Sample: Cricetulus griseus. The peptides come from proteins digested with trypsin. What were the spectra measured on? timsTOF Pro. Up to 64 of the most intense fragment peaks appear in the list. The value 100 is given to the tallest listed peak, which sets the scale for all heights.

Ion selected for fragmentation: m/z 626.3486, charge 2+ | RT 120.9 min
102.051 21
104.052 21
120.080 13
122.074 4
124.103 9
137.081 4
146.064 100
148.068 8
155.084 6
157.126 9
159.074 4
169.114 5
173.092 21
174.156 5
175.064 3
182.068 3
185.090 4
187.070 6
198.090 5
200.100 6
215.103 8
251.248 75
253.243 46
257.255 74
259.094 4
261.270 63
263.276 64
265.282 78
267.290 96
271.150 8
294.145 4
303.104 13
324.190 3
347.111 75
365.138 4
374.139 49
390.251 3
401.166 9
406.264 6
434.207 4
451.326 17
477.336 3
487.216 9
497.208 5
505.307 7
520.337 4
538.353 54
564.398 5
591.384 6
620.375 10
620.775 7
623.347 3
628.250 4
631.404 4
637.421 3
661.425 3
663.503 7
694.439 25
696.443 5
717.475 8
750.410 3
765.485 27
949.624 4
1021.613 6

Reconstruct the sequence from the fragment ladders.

Converting the precursor at m/z 626.3486 (2+) to neutral mass gives 1250.683 Da.

y series, read from the C-terminus, beginning at water plus a proton (19.018):
y1 451.326: +432.308 = K(+304.21)
y2 538.353: +87.027 = S
y3 637.421: +99.068 = V
y4 694.439: +57.018 = G
y5 765.485: +71.046 = A
Difference between MH+ and the last y ion: 486.20 = a stretch of undetermined residues

Reading from the N-terminal end, the b series starts at a proton (1.007):
b? 303.104: +302.097 = a stretch of undetermined residues
b? 374.139: +71.035 = A
b? 487.216: +113.077 = L/I

Reading, N- to C-terminus: <302.097>ALAGVSK[+304.2071] (unresolved stretches are given as masses). I and L are not distinguished.

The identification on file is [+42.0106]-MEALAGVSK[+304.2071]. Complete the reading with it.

Gap 302.097 -> [+42.0106]-ME (302.094)
Whole peptide: calculated 1250.687 Da, measured 1250.683.

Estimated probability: 99%
Fragment annotation: y1 451.326, y2 538.353, y3 637.421, y4 694.439, y5 765.485, b2 303.104, b3 374.139, b4 487.216, y2-H2O 520.337, a1 146.064, immonium M 104.052